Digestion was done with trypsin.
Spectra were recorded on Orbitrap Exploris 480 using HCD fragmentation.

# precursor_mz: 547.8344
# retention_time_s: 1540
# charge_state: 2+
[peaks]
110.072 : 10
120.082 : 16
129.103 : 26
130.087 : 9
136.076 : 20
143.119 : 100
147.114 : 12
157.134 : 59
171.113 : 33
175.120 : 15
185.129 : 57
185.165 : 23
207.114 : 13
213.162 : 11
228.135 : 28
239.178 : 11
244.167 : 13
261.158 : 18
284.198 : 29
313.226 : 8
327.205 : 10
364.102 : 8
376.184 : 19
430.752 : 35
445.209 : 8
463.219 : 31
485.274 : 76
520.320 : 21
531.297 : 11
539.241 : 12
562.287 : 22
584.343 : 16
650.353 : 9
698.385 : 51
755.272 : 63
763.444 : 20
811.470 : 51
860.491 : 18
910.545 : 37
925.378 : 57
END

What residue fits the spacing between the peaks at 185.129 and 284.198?
The match is valine (V): gap 99.069, residue mass 99.068.

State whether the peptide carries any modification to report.
Modifications to report: none.

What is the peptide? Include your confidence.
AIVINVPGSPK
Certainty: 99%

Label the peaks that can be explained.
[(147.114, "y1"), (244.167, "y2"), (485.274, "y5"), (584.343, "y6"), (698.385, "y7"), (811.470, "y8"), (910.545, "y9"), (185.129, "b2"), (284.198, "b3"), (129.103, "y1-18"), (130.087, "y1-17"), (157.134, "a2"), (327.205, "int(VIN)")]

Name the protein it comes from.
Molybdopterin adenylyltransferase (C3Y92_03065, A0A4P6HHM5, Solidesulfovibrio carbinolicus), residues 222 to 232.

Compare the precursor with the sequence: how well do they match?
The deviation from the calculated m/z of 547.8320 is +4.3 ppm.

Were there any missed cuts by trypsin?
None.

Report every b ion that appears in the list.
b2 and b3.